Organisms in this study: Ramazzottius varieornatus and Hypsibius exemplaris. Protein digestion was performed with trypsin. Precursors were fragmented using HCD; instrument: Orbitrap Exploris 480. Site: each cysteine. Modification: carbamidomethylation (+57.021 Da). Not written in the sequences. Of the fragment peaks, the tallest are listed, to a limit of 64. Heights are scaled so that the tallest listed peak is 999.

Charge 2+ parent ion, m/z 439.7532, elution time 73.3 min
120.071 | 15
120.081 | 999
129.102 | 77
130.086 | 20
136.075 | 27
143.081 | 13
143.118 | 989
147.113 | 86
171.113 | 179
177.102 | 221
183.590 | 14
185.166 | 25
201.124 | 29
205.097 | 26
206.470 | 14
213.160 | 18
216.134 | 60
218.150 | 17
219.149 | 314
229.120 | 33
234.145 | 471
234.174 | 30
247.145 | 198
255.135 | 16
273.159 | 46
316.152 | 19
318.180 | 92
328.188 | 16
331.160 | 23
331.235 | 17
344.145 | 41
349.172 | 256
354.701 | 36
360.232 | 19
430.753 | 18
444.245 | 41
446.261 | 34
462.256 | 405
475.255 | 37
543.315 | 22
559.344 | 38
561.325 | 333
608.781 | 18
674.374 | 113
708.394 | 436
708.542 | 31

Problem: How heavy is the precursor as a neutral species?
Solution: The calculation (m/z − 1.00728) × 2 returns 877.492 Da.

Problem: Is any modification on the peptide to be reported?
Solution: None to report.

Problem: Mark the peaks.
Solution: immonium F (120.081); y1-18 (129.102); y1-17 (130.086); a2 (143.118); y1 (147.113); b2 (171.113); VI-28 internal (185.166); ID-28 internal (201.124); VI internal (213.160); y2-18 (216.134); FV-28 internal (219.149); ID internal (229.120); y2 (234.145); FV internal (247.145); IDS internal (316.152); b3 (318.180); VID internal (328.188); y3-18 (331.160); y3 (349.172); y6^2 (354.701); p-18^2 (430.753); y4-18 (444.245); y4 (462.256); FVID internal (475.255); y5-18 (543.315); y5 (561.325); y6 (708.394)

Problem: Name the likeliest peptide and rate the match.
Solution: GLFVIDSK
Probability correct: 99%

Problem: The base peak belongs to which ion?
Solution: m/z 120.081 is immonium F: the immonium ion of phenylalanine.

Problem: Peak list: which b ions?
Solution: b2 and b3.

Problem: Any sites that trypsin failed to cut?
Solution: None.